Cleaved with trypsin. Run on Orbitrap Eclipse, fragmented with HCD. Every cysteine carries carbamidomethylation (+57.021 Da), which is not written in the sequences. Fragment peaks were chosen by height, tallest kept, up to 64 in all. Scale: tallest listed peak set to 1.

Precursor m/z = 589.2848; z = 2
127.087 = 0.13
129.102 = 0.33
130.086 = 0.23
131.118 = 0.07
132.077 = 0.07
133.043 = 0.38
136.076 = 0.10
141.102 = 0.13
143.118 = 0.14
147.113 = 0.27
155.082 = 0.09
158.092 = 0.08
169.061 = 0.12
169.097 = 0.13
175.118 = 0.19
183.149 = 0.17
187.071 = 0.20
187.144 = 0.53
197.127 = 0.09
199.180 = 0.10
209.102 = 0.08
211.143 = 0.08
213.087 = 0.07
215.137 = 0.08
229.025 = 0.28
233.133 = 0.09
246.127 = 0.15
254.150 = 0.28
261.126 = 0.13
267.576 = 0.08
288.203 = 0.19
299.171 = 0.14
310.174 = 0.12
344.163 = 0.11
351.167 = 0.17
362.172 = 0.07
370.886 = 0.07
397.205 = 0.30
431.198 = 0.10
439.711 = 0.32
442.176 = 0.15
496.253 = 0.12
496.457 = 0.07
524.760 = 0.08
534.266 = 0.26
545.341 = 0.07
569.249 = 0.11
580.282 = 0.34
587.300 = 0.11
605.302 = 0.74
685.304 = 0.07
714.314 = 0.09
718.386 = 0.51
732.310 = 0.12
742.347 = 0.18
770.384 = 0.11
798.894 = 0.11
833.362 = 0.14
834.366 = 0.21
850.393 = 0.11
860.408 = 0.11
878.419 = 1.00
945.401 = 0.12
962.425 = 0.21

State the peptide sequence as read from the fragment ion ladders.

For precursor m/z 589.2848 and charge 2+: neutral mass 1176.555 Da.

y ladder, starting at 19.018 for water plus a proton, read from the C-terminus:
y1 147.113: +128.095 = K
y2 310.174: +163.061 = Y
y3 397.205: +87.031 = S
y4 534.266: +137.061 = H
y5 605.302: +71.036 = A
y6 718.386: +113.084 = L/I
y7 878.419: +160.033 = C(+57.02)
Subtracting the last y ion from MH+: 299.14 = an unassigned stretch

These singly charged ions give only part of the sequence: <gap 299.14>CLAHSYK. Read L as L or I.

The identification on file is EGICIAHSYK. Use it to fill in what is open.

299.14: EGI, 299.148 by calculation
Its calculated mass is 1176.560 Da, and the precursor gives 1176.555.

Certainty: near certain, 99%
Assigned peaks: 129.102 y1-H2O; 130.086 y1-NH3; 133.043 imm. C(cam); 136.076 imm. Y; 147.113 y1; 169.061 b2-H2O; 187.071 b2; 209.102 internal AH; 310.174 y2; 397.205 y3; 431.198 y7-NH3²⁺; 439.711 y7²⁺; 442.176 b4-H2O; 496.253 y8²⁺; 524.760 y9²⁺; 534.266 y4; 580.282 prec-H2O²⁺; 587.300 y5-H2O; 605.302 y5; 718.386 y6; 850.393 b8-H2O; 860.408 y7-H2O; 878.419 y7